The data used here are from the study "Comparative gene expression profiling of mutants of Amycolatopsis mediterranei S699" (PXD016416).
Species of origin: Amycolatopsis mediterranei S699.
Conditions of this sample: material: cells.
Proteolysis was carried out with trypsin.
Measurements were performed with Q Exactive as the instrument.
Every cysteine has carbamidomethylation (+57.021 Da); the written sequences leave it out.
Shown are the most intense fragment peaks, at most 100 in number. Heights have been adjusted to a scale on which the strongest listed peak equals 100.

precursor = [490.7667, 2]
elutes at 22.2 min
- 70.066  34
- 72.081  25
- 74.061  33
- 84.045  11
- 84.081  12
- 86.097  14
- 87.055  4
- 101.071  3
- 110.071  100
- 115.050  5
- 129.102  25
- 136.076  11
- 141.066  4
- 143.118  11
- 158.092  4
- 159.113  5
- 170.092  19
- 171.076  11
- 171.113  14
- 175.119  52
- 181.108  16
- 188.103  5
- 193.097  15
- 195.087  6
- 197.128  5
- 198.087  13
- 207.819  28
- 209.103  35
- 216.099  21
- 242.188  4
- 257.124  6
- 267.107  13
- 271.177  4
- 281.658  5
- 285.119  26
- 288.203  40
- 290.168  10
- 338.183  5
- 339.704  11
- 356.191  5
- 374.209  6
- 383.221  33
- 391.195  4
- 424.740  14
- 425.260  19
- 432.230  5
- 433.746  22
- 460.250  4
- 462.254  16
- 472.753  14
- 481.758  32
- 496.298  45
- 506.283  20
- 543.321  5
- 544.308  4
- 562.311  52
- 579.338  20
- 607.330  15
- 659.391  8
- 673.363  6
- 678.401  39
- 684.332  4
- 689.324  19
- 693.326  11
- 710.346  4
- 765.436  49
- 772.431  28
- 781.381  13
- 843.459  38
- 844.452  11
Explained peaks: {"y(1) +R": 175.119, "y(2) +L": 288.203, "y(5) +EQQ": 673.363, "y(6) +V": 772.431, "y(7) +A": 843.459, "b(2) +HA": 209.103, "b(6)": 693.326, "y(1)-NH3": 158.092, "y(2)-NH3": 271.177, "a(2)": 181.108, "precursor-H2O++": 481.758, "immonium V": 72.081, "immonium E-H2O": 84.045, "immonium L/I": 86.097, "immonium Q": 101.071, "immonium H": 110.071}
Leading candidate: HAVEQQLR
Probability: 98%
Formula: C41H69N15O13; Calculated mass: 979.5199 Da; Explained intensity: 34%; Backbone bonds with an ion: 5 of 7; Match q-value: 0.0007; From protein: MarR family transcriptional regulator (RAM_18895, A0A9R0NXA8); Species: Amycolatopsis mediterranei; Observed mass: 979.519 Da